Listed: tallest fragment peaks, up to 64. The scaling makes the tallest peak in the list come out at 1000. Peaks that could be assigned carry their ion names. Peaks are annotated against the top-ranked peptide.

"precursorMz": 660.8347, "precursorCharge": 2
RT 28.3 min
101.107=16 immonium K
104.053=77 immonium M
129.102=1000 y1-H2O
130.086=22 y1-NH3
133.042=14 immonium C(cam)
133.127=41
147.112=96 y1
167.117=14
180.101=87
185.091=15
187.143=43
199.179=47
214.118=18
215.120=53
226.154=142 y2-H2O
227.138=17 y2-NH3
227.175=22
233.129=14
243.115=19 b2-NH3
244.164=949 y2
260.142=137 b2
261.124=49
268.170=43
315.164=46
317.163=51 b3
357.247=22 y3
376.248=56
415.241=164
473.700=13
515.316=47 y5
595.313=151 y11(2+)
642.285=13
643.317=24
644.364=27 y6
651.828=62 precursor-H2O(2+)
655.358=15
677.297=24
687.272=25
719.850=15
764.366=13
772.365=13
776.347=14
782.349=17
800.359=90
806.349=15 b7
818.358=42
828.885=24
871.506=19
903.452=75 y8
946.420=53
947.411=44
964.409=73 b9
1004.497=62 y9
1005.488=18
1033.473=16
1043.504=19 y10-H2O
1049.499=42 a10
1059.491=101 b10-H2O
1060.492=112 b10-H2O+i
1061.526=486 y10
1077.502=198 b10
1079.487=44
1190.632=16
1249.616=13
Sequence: MKGTC[Carbamidomethyl]VEGTIPK 99%
PTMs: carbamidomethylation on C5; Molecular formula: C55H97N15O18S2; Monoisotopic mass: 1319.6577 Da; Mass error: -2.2 ppm; Cleavages seen: 9 of 11; From protein: Ubiquitin carboxyl-terminal hydrolase 7 (USP7, Q93009); Residues: 311-322; Observed mass: 1319.655 Da

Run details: Origin (species): Homo sapiens. The sample: extract: whole proteome; method: triplex SILAC (light/medium/heavy), basic reversed-phase fractionation, Q Exactive; silac mix: light lenalidomide 1 uM, medium lenalidomide 10 uM, heavy DMSO; fraction: 19. Enzyme used for proteolysis: trypsin. Fragmentation technique: HCD.